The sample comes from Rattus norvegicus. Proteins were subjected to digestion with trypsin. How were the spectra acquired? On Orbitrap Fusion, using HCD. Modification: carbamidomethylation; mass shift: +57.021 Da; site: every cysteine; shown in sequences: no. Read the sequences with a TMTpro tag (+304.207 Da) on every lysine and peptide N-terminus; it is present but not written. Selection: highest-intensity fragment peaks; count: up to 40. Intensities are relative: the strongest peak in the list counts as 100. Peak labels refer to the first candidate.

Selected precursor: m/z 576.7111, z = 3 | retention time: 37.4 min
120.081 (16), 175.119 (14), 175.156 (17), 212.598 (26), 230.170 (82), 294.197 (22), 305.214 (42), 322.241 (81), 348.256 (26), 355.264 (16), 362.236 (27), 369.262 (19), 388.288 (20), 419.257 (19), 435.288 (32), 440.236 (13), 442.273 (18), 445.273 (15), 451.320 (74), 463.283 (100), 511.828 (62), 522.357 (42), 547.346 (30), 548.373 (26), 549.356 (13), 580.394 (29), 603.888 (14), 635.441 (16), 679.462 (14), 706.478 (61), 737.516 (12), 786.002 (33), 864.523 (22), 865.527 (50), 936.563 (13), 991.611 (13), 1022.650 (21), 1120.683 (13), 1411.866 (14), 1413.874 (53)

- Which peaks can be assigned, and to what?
  451.320 -> y1 | 522.357 -> y2 | 635.441 -> y3 | 706.478 -> y4 | 991.611 -> y7 | 737.516 -> b1 | 369.262 -> b1²⁺ | 1022.650 -> b4 | 511.828 -> b4²⁺ | 547.346 -> b5²⁺ | 603.888 -> b6²⁺ | 305.214 -> cleaved tag

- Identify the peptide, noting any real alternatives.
  1. KVADALAK: almost certain

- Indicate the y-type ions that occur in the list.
  y1, y2, y3, y4 and y7.

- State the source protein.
  Hemoglobin subunit alpha-1/2 (Hba1, P01946), residues 62 to 69; the same sequence is also encoded elsewhere (other genes: 4).